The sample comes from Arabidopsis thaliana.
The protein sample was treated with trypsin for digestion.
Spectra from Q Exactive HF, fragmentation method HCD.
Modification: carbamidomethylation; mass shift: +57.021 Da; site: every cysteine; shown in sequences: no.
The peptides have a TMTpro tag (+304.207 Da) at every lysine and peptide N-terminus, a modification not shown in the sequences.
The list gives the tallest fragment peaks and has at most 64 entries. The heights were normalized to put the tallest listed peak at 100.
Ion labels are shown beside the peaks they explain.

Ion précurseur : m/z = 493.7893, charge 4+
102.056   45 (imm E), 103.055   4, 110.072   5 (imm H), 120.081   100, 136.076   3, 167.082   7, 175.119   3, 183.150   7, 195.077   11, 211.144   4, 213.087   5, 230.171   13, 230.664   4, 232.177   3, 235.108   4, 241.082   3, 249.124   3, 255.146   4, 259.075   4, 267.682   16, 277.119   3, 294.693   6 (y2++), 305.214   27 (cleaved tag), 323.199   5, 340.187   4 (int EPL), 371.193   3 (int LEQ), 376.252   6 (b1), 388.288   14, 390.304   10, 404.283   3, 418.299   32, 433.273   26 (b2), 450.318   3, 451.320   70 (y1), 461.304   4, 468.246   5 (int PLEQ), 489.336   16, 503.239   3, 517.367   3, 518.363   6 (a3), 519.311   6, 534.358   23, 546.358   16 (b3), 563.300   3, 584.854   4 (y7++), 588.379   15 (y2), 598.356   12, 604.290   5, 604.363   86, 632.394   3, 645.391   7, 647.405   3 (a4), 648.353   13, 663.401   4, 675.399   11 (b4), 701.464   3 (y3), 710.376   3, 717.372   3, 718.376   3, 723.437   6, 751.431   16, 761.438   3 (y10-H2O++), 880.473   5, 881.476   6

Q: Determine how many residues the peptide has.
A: It has 12 residues.

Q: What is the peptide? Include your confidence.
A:
1) AGLEEPLEQIHK: very high

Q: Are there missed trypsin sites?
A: None present.

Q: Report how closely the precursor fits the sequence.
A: The m/z calculates to 493.7894, so the error is -0.3 ppm.